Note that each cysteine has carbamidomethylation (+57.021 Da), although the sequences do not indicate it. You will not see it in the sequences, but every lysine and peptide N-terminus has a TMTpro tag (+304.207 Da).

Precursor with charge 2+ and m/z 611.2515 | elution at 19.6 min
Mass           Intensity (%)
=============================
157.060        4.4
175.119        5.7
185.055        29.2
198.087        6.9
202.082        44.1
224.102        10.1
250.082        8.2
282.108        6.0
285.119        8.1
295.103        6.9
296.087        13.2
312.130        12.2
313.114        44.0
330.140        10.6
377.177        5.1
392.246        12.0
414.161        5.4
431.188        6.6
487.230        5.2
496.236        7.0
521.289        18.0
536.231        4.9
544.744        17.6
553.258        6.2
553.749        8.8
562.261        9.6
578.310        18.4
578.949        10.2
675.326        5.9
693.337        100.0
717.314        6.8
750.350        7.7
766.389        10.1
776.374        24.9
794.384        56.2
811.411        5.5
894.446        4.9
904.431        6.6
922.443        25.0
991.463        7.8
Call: SEGDTQS(ph)N, probability 99%
Calculated monoisotopic mass: 1220.4883 Da
Protein's organism: Homo sapiens
Order taken from the database: S7-N8
Assigned peaks: 202.082 is y2-H3PO4 | 330.140 is y3-H3PO4 | 392.246 is b1 | 431.188 is y4-H3PO4 | 521.289 is b2 | 562.261 is prec-H3PO4++ | 578.310 is b3 | 675.326 is b4-H2O | 693.337 is b4 | 766.389 is a5 | 776.374 is b5-H2O | 794.384 is b5 | 894.446 is a6 | 904.431 is b6-H2O | 922.443 is b6 | 991.463 is b7-H3PO4

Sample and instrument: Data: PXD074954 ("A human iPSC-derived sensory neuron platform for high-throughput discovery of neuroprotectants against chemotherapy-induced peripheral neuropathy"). Organism(s): Homo sapiens. Recorded for this sample: run type: fraction series; extract: Fe-NTA phosphopeptide enrichment; fraction: 17. The protease here was trypsin. Spectra were acquired by HCD fragmentation; the instrument was Orbitrap Ascend.